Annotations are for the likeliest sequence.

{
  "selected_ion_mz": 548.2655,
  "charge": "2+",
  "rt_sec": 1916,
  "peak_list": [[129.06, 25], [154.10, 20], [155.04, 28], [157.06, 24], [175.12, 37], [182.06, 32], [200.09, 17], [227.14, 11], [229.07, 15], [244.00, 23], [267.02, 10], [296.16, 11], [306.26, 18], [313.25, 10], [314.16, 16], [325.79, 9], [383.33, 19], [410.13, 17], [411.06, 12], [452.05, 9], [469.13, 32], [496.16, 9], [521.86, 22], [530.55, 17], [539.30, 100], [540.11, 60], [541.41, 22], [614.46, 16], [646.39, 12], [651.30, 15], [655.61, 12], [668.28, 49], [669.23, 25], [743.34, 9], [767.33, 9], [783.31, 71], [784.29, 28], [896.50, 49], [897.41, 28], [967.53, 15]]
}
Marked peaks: 175.12: y1 +R, 306.26: y2 +M, 469.13: y3 +Y, 668.28: y5 +QA, 783.31: y6 +D, 896.50: y7 +L, 967.53: y8 +A, 200.09: b2 +QA, 313.25: b3 +L, 157.06: y1-H2O, 651.30: y5-NH3, 383.33: y6-H2O^2, 182.06: b2-H2O, 296.16: b3-NH3, 410.13: b4-H2O, 539.30: precursor-H2O^2, 669.23: y5 iso1, 784.29: y6 iso1, 897.41: y7 iso1
First choice: QALDQAYMR (near certain, 99%)
PTMs: none
Precursor mass error: -1.3 ppm
Intensity explained: 62%
Cleavages seen: 7 of 8
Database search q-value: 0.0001
Protein match: Janus kinase and microtubule interacting protein 2 (Jakmip2, D3YXK0)
Protein positions: 707-715
Protein's organism: Mus musculus
Measured neutral mass: 1094.516 Da
Residues the ladder does not order: Q5-A6

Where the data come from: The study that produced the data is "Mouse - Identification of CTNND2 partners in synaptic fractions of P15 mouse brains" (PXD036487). Material from Mus musculus was analysed. Sample details: strain: Swiss; material: brain synaptic membrane fraction; time: postnatal day 15. The proteins had been digested by trypsin. The measurements used Orbitrap Fusion as the mass spectrometer and HCD for fragmentation. Fragment masses are of low resolution, good to about 0.5 m/z.